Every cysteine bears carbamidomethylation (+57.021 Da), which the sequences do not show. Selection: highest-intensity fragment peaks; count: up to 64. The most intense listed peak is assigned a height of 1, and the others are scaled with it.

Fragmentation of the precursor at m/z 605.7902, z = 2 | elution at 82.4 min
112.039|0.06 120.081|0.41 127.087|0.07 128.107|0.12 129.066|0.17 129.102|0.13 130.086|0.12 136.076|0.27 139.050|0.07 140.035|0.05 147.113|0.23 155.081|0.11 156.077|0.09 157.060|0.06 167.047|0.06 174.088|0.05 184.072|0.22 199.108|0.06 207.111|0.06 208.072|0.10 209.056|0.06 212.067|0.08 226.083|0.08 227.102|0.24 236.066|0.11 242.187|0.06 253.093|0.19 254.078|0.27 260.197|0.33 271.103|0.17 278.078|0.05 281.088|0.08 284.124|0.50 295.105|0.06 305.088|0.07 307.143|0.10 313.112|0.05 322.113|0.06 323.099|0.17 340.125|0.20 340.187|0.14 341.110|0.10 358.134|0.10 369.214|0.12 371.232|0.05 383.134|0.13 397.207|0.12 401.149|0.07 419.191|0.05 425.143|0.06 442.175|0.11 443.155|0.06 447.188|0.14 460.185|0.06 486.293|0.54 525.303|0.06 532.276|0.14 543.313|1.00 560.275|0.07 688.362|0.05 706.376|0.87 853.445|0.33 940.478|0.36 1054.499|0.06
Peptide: [Acetyl]-NNSFYGPELK
Assignment confidence: firm, 99%
Modified residues: acetylation on the N-terminus
Calculated monoisotopic mass: 1209.5666 Da
Precursor mass error: -0.6 ppm
Intensity explained: 73%
Backbone bonds with an ion: 8 of 9
Source protein: Xanthine dehydrogenase/oxidase (XDH, P47989)
Organism: Homo sapiens
Measured neutral mass: 1209.566 Da
Explained peaks:
* 543.313 = y5
* 706.376 = y6
* 486.293 = y4
* 284.124 = GPE internal
* 120.081 = immonium F
* 940.478 = y8
* 853.445 = y7
* 260.197 = y2
* 254.078 = b2-NH3
* 136.076 = immonium Y
* 227.102 = PE internal
* 147.113 = y1
* 340.125 = b3-H2O
* 253.093 = b2-H2O
* 271.103 = b2
* 129.066 = a1
* 340.187 = PEL internal
* 447.188 = YGPE internal
* 129.102 = y1-H2O
* 397.207 = GPEL internal
* 130.086 = y1-NH3
* 155.081 = GP internal
* 341.110 = b3-NH3
* 358.134 = b3
* 127.087 = GP-CO internal
* 157.060 = b1
* 242.187 = y2-H2O
* 199.108 = PE-CO internal
* 525.303 = y5-H2O
* 371.232 = y3-H2O
* 688.362 = y6-H2O

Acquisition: The sample originates from Homo sapiens. The proteins had been digested by trypsin. How were the ions fragmented? By HCD.